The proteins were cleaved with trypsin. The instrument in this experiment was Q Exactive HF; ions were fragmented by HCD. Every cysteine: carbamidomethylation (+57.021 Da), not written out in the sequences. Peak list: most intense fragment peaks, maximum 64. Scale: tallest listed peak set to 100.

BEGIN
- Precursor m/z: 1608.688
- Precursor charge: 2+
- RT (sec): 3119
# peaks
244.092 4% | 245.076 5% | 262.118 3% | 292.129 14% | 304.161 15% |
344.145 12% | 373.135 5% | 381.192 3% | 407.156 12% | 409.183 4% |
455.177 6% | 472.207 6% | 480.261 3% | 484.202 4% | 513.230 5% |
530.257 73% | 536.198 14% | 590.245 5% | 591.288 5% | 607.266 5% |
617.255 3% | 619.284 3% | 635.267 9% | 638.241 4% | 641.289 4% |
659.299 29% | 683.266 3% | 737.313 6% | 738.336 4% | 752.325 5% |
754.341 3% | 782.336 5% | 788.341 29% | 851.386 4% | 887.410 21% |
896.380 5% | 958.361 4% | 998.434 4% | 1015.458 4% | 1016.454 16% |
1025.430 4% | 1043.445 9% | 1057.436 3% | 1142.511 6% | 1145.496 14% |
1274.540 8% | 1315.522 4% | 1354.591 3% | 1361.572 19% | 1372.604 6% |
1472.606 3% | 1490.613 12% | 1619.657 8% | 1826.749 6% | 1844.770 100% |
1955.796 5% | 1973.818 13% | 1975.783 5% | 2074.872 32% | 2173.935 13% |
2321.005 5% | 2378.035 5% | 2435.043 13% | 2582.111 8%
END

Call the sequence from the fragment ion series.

With a charge of 2+, the precursor at m/z 1608.688 amounts to 3215.361 Da as a neutral molecule.

Starting from water plus a proton (19.018), the y series reads from the C-terminus:
y2 304.161: +285.143 = tentatively E + R, or V + W, order unknown
y4 530.257: +226.096 = tentatively E + P, order unknown
y5 659.299: +129.042 = E
y6 788.341: +129.042 = E
y7 887.410: +99.069 = V
y8 1016.454: +129.044 = E
y9 1145.496: +129.042 = E
y10 1274.540: +129.044 = E
y11 1361.572: +87.032 = S
y12 1490.613: +129.041 = E
y13 1619.657: +129.044 = E
y15 1844.770: +225.113 = tentatively P + Q, order unknown
y16 1973.818: +129.048 = E
y17 2074.872: +101.054 = T
y18 2173.935: +99.063 = V
y19 2321.005: +147.070 = F
y20 2378.035: +57.030 = G
y21 2435.043: +57.008 = G
y22 2582.111: +147.068 = F
From the last y ion up to MH+: 634.26 = residues not identified by this step

b ladder from the N-terminus, baseline proton = 1.007:
b2 292.129: +291.122 = tentatively Q + Y, order unknown
b3 407.156: +115.027 = D
b4 536.198: +129.042 = E
b5 635.267: +99.069 = V
b6 782.336: +147.069 = F
b(n) 896.380: +114.044 = maybe N, or G + G
b(n) 1043.445: +147.065 = F
b(n) 1142.511: +99.066 = V
b(n) 1372.604: +230.093 = tentatively E + T, or M + V, order unknown

Sequence with mass gaps: (291.122 Da)DEVFGGFVTE(225.113 Da)EESEEEVEE(226.096 Da)(285.143 Da).

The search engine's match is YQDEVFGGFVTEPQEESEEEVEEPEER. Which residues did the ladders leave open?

291.122 Da is YQ, whose residues add up to 291.122.
225.113 Da is PQ, whose residues add up to 225.111.
226.096 Da is PE, whose residues add up to 226.095.
285.143 Da is ER, whose residues add up to 285.144.
Its calculated mass is 3215.358 Da, and the precursor gives 3215.361.

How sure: 99%
Ion assignments:
- y15, 1844.770
- y4, 530.257
- y17, 2074.872
- y5, 659.299
- y6, 788.341
- y7, 887.410
- y11, 1361.572
- y8, 1016.454
- y2, 304.161
- b4, 536.198
- y9, 1145.496
- b2, 292.129
- y16, 1973.818
- y18, 2173.935
- y21, 2435.043
- b3, 407.156
- y12, 1490.613
- int. DEV, 344.145
- b9, 1043.445
- b5, 635.267
- y10, 1274.540
- y13, 1619.657
- y22, 2582.111
- int. QDEV, 472.207
- y15-H2O, 1826.749
- b12, 1372.604
- b10, 1142.511
- int. DE, 245.076
- b8, 896.380
- y16-H2O, 1955.796
- y4-NH3, 513.230
- int. QDE, 373.135
- y20, 2378.035
- b6, 782.336
- y19, 2321.005
- a9, 1015.458
- int. EPQE, 484.202
- y8-H2O, 998.434
- b9-H2O, 1025.430
- y5-H2O, 641.289
- int. QD, 244.092
- a6, 754.341
- b5-H2O, 617.255
- int. FGG, 262.118
- b12-H2O, 1354.591
- y12-H2O, 1472.606